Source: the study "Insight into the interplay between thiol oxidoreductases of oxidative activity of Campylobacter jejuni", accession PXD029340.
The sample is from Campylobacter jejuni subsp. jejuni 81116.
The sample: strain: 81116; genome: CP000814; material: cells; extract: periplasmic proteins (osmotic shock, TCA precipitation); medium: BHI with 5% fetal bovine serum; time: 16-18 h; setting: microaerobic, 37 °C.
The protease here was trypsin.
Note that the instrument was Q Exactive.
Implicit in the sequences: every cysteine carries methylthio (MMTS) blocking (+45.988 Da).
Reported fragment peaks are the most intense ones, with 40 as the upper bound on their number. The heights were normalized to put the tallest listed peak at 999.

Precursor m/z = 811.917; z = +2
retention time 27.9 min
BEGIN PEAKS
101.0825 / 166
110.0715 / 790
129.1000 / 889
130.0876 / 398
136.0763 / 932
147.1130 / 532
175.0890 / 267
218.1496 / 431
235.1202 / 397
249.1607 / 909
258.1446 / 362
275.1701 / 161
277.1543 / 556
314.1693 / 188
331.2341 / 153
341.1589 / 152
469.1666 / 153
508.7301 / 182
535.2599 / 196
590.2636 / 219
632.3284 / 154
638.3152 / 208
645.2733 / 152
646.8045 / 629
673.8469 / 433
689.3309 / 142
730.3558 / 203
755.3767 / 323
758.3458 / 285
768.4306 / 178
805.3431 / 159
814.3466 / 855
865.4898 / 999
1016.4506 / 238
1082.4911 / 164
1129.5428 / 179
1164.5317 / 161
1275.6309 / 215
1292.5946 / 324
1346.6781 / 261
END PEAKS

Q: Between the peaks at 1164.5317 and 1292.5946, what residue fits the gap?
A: Difference 128.0629, in line with glutamine (Q) (residue mass 128.0586).

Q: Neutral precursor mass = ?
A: A neutral mass of 1621.819 Da follows from (m/z − 1.00728) × 2.

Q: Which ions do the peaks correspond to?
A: 147.1130 (y1+); 218.1496 (y2+); 331.2341 (y3+); 768.4306 (y7+); 865.4898 (y8+); 1275.6309 (y12+); 638.3152 (y12++); 1346.6781 (y13+); 673.8469 (y13++); 755.3767 (y14++); 277.1543 (b2+); 758.3458 (b7+); 1164.5317 (b11+); 1292.5946 (b12+); 646.8045 (b12++); 130.0876 (y1-NH3+); 730.3558 (b14-NH3++); 249.1607 (a2+); 235.1202 (internal HP); 535.2599 (internal PHTAQ); 110.0715 (H immonium); 136.0763 (Y immonium)

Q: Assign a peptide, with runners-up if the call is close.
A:
1) IYAGSEHPHTAQIAK - 99%

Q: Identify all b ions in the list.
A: b2, b7, b11 and b12.

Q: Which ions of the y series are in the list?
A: y1, y2, y3, y7, y8, y12, y13 and y14.

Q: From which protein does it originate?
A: Large ribosomal subunit protein uL13 (rplM, A0A5T2A159), residues 124 to 138.